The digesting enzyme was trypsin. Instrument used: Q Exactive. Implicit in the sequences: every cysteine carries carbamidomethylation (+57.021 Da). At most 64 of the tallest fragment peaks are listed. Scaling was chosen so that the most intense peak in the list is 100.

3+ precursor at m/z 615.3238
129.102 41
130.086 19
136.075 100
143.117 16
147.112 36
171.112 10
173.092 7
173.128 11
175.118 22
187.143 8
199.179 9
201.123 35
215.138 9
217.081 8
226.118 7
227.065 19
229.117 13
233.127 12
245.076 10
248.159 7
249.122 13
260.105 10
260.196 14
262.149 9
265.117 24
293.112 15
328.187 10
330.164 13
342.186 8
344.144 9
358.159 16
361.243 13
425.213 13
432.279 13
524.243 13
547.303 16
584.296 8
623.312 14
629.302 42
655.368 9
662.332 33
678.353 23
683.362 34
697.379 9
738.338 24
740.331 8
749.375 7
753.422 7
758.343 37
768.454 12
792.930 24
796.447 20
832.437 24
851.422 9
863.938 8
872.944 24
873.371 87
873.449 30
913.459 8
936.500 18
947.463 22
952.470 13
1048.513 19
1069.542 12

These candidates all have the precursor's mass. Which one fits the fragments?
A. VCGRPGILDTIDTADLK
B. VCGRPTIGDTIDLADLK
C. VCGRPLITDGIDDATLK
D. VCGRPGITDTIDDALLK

Answer: C (VCGRPLITDGIDDATLK).

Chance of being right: 99%
Ion assignments:
129.102 → y1-H2O
147.112 → y1
683.362 → b6
662.332 → y6
873.449 → y16++ isotope
792.930 → y15++
832.437 → y8
872.944 → y16++
947.463 → y9
796.447 → b7
130.086 → y1-NH3
1048.513 → y10
547.303 → y5
260.196 → y2
432.279 → y4
330.164 → int(ITD)
361.243 → y3
768.454 → a7
1069.542 → b10
260.105 → b2
344.144 → int(IDD)
655.368 → a6
342.186 → b6++
863.938 → y16-H2O++